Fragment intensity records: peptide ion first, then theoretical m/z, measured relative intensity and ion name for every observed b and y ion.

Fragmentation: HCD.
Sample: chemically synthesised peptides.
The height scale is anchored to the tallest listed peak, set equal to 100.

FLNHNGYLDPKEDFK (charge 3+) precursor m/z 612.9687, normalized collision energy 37
147.113 60 y1
261.160 16 b2
294.181 100 y2
382.203 66 y6 2+
409.208 18 y3
512.262 7 b4
538.251 30 y4
626.305 17 b5
666.346 39 y5
683.326 16 b6
763.398 55 y6
846.389 20 b7
878.425 4 y7
1074.500 24 b9

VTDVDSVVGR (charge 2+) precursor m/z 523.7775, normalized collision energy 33
175.119 17 y1
201.123 24 b2
232.140 7 y2
316.150 22 b3
331.209 13 y3
415.219 3 b4
430.277 6 y4
517.309 43 y5
632.336 77 y6
731.405 40 y7
846.432 100 y8
947.479 45 y9

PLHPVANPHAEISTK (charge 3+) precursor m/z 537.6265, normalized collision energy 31
147.113 17 y1
211.144 13 b2
248.160 7 y2
335.193 9 y3
348.203 35 b3
365.206 3 b7 2+
393.211 6 y7 2+
441.738 17 y8 2+
448.277 5 y4
482.262 5 b9 2+
498.759 3 y9 2+
517.780 1 b10 2+
534.278 12 y10 2+
577.319 7 y5
582.301 6 b11 2+
583.812 8 y11 2+
632.338 100 y12 2+
638.844 3 b12 2+
648.356 21 y6
700.868 20 y13 2+
729.404 10 b7
757.410 1 y14 2+
785.415 10 y7
882.468 23 y8
996.511 5 y9
1067.548 13 y10
1166.616 4 y11
1263.669 2 y12

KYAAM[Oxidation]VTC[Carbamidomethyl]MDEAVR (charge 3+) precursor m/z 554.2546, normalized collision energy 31
175.119 40 y1
274.187 9 y2
291.141 29 b5 2+
292.166 3 b2
340.675 4 b6 2+
345.224 23 y3
360.671 4 y6 2+
363.203 4 b3
391.199 30 b7 2+
434.240 20 b4
440.686 10 y7 2+
471.215 3 b8 2+
474.267 47 y4
491.210 4 y8 2+
581.275 43 b5
589.294 100 y5
680.344 39 b6
720.334 71 y6
781.391 14 b7
880.365 85 y7
941.422 15 b8
981.413 21 y8
1072.462 2 b9
1080.481 3 y9
1187.489 2 b10

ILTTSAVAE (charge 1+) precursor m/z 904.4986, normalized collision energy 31
148.060 9 y1
219.098 41 y2
227.175 96 b2
318.166 15 y3
328.223 57 b3
516.303 15 b5
587.340 100 b6
686.408 33 b7
757.445 11 b8